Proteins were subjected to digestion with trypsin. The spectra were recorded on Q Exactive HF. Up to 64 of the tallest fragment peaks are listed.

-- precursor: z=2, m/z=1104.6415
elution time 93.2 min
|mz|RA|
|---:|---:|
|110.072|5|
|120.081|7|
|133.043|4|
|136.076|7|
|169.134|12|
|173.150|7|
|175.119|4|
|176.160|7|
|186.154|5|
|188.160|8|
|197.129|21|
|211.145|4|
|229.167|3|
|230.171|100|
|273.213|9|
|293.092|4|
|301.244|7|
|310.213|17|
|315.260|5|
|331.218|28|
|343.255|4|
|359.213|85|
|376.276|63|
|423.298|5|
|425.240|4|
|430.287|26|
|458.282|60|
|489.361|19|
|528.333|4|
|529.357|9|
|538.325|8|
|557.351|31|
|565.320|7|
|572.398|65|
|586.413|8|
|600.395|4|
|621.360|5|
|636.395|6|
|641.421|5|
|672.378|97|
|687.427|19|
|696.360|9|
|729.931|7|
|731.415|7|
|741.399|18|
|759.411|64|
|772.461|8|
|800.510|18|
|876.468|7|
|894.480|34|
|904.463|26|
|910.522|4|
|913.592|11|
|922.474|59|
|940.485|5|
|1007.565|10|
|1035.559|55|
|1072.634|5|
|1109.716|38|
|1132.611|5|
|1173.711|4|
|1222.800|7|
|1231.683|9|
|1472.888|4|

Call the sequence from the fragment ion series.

Precursor: m/z 1104.6415; charge: 2+; neutral mass: 2207.268 Da.

From the C-terminus, the y series, with water plus one proton (19.018) as its origin:
y1 376.276: +357.258 = K(+229.16)
y2 489.361: +113.085 = L/I
y3 636.395: +147.034 = M(+15.99)
y(n) 1173.711: +537.316 = a gap that this step does not resolve
MH+ minus the last y ion: 1034.56 = a gap that this step does not resolve

The b ladder begins at 1.007 (a proton) and is read from the N-terminus:
b1 359.213: +358.206 = E with the terminal +229.16
b2 458.282: +99.069 = V
b3 557.351: +99.069 = V
b4 672.378: +115.027 = D
b5 759.411: +87.033 = S
b6 922.474: +163.063 = Y
b7 1035.559: +113.085 = L/I
b8 1132.611: +97.052 = P
b9 1231.683: +99.072 = V

Between the cleavages of b 1231.683 and y 636.395, by the precursor mass: 341.20 = a gap that this step does not resolve

Sequence with mass gaps: (tmt)-EVVDSYLPV<341.20>M(ox)LK(tmt). L is written for L/I.

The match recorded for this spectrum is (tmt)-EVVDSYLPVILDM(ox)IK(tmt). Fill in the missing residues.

341.20 = ILD (calculated 341.195)
The whole peptide comes to 2207.253 Da, against 2207.268 measured.

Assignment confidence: 99%
Assignments: 136.076 is Y immonium | 169.134 is internal-PV-CO | 197.129 is internal-PV | 211.145 is internal-LP | 230.171 is intact tag | 310.213 is internal-LPV | 331.218 is a1 | 359.213 is b1 | 376.276 is y1 | 423.298 is internal-LPVI | 430.287 is a2 | 458.282 is b2 | 489.361 is y2 | 529.357 is a3 | 538.325 is internal-PVILD | 557.351 is b3 | 572.398 is y3-CH4SO | 636.395 is y3 | 672.378 is b4 | 687.427 is y4-CH4SO | 731.415 is a5 | 741.399 is b5-H2O | 759.411 is b5 | 800.510 is y5-CH4SO | 894.480 is a6 | 904.463 is b6-H2O | 913.592 is y6-CH4SO | 922.474 is b6 | 1007.565 is a7 | 1035.559 is b7 | 1072.634 is precursor-CH4SO²⁺ | 1109.716 is y8-CH4SO | 1132.611 is b8 | 1173.711 is y8 | 1222.800 is y9-CH4SO | 1231.683 is b9 | 1472.888 is y11-CH4SO